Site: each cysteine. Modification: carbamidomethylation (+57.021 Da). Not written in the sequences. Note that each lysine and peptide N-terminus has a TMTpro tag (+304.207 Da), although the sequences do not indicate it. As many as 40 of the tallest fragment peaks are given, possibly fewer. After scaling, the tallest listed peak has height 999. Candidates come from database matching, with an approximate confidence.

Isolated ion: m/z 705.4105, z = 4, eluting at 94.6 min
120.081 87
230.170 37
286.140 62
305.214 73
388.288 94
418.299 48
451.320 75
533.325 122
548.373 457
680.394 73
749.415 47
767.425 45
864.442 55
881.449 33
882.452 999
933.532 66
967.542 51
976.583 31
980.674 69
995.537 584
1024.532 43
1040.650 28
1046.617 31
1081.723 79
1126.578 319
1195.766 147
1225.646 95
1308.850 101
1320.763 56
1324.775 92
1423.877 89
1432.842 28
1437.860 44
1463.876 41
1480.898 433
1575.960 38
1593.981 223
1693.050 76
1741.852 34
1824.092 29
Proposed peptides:
- IDFSDIMVLGDINTKPK (99%)
Elemental formula: C109[13C]21H215N23[15N]6O36S; Calculated monoisotopic mass: 2817.6132 Da; Precursor error: -0.1 ppm; Matched intensity: 88%; Bond coverage: 16 of 16; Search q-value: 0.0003
Interpreted peaks: {"b5": 882.452, "b6": 995.537, "y2": 548.373, "y8": 1480.898, "b7": 1126.578, "y9": 1593.981, "y5": 1195.766, "b2": 533.325, "y6": 1308.850, "b8": 1225.646, "y7": 1423.877, "F immonium": 120.081, "y4": 1081.723, "y10": 1693.050, "y1": 451.320, "b3": 680.394, "cleaved tag": 305.214, "y3": 980.674, "internal LGD": 286.140, "b5-H2O": 864.442, "a6": 967.542, "b1": 418.299, "b4-H2O": 749.415, "b4": 767.425, "y8-NH3": 1463.876, "y9-H2O": 1575.960, "y11": 1824.092}

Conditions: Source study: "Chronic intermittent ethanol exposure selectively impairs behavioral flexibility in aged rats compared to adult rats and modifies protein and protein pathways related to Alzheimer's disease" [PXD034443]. The sample comes from Rattus norvegicus. Conditions of this sample: material: hippocampus; time: young adult (8 weeks old at start); tmt mix: ethanol gavage and water gavage rats; fraction: 15. Enzyme: trypsin. MS instrument: Q Exactive HF.